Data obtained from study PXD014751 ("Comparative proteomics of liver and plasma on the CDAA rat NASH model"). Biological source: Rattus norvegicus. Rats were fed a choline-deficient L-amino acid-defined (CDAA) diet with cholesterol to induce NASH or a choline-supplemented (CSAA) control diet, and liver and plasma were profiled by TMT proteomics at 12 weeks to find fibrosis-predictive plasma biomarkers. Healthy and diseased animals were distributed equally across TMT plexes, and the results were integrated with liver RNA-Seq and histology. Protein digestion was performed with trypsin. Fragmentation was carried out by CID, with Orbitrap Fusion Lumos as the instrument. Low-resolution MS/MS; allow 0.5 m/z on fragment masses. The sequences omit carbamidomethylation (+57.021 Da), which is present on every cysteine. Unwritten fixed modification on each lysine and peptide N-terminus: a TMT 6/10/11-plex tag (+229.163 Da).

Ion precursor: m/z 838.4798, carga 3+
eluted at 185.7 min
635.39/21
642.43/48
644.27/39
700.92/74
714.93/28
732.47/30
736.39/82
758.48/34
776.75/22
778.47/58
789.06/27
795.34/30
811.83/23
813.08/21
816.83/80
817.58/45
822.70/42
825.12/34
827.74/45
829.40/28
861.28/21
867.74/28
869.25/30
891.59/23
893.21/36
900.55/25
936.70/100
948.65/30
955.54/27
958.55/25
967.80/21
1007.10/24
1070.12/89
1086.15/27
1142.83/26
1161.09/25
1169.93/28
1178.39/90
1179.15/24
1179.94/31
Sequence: LAIDNLEKAELLQGGDSLR
P(correct): 0.99
Next best: none found
Modifications: only the fixed ones
Elemental formula: C104[13C]8H191N27[15N]2O35
Share of listed intensity explained: 35%
Backbone bonds with an ion: 8 of 18
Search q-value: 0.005
Protein: Vesicle transport protein SEC20 (Bnip1, Q8VHI8)
Protein positions: 104-122
Stretches of unproven order: I3-D4, N5-E7, K8-E10, G14-D16, S17-R19
Fragment assignments:
b4	642.43
y17+++	700.92
y7	732.47
y12++	758.48
b10++	778.47
b12++	891.59
y15++	936.70
b13++	955.54
y9	958.55
b16++	1070.12
y18++	1086.15